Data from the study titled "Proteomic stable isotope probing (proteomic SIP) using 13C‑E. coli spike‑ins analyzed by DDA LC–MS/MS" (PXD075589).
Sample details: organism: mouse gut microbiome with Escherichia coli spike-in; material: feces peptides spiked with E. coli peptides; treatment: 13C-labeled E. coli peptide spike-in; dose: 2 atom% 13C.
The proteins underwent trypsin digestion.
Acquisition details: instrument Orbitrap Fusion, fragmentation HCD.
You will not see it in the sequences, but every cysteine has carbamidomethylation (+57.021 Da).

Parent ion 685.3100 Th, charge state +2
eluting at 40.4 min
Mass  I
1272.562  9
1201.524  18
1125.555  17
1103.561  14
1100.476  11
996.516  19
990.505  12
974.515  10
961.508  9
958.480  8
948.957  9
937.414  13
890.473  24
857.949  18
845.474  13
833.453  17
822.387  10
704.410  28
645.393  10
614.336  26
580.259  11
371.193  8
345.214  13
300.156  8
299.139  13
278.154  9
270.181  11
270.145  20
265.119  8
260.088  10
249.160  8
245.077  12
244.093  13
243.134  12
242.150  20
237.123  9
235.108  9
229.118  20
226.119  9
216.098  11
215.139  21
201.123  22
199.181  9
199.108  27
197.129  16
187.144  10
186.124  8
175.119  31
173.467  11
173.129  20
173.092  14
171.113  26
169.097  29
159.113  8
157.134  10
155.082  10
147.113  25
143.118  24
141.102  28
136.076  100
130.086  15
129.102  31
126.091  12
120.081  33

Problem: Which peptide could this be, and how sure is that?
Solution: PATYDEICAAMK - 99%

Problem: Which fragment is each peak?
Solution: y1-H2O+ = 129.102, y1-NH3+ = 130.086, Imm-Y = 136.076, a2+ = 141.102, y1+ = 147.113, b2+ = 169.097, a3+ = 242.150, b3+ = 270.145, y2+ = 278.154, y5+ = 580.259, y7+ = 822.387, y8+ = 937.414, y9+ = 1100.476, y10+ = 1201.524, y11+ = 1272.562